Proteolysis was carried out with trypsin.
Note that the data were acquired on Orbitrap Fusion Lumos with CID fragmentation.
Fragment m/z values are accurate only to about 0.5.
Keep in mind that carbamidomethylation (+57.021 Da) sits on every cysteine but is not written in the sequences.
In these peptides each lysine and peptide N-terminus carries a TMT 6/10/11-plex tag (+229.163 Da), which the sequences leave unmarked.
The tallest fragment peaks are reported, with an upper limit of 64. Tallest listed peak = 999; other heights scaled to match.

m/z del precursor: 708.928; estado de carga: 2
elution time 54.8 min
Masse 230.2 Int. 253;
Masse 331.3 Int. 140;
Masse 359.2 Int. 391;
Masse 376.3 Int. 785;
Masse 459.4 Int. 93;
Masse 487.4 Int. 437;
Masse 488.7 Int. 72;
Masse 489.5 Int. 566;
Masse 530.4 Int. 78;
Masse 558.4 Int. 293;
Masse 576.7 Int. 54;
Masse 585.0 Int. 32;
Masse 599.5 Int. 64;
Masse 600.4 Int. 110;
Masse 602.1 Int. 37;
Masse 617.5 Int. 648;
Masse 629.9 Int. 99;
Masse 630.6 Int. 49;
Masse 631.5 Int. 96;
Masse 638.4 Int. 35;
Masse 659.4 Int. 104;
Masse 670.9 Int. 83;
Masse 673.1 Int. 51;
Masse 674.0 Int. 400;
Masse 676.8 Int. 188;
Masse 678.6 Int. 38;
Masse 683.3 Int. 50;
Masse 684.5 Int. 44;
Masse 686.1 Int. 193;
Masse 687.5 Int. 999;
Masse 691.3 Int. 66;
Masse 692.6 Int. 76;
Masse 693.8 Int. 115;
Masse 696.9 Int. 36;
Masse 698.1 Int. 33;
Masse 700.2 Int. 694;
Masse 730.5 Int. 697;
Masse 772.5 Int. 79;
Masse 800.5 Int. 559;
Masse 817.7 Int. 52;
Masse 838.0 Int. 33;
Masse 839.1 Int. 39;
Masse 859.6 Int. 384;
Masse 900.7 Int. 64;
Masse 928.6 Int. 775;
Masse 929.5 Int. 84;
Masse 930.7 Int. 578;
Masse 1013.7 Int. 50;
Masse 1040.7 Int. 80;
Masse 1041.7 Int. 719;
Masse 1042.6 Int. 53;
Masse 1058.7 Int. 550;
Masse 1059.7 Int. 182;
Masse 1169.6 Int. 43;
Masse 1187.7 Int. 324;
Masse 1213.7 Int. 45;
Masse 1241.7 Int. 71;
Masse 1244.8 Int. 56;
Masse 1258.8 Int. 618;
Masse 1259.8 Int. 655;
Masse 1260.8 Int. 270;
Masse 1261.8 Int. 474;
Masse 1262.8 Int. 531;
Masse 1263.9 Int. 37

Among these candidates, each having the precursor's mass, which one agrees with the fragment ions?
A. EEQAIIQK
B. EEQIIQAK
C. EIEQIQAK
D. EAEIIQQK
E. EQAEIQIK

E, namely EQAEIQIK. Matched fragment ions of the b and y series: 10 for A, 6 for B, 4 for C, 4 for D and 14 for E.

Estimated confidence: 0.99
Ion assignments: 331.3 = a1 | 359.2 = b1 | 376.3 = y1 | 459.4 = a2 | 487.4 = b2 | 489.5 = y2 | 530.4 = a3 | 558.4 = b3 | 599.5 = y3-H2O | 600.4 = y3-NH3 | 617.5 = y3 | 659.4 = a4 | 687.5 = b4 | 700.2 = precursor-H2O++ | 730.5 = y4 | 772.5 = a5 | 800.5 = b5 | 859.6 = y5 | 900.7 = a6 | 928.6 = b6 | 929.5 = b6 M+1 | 930.7 = y6 | 1013.7 = a7 | 1040.7 = y7-H2O | 1041.7 = b7 | 1042.6 = b7 M+1 | 1058.7 = y7 | 1059.7 = y7 M+1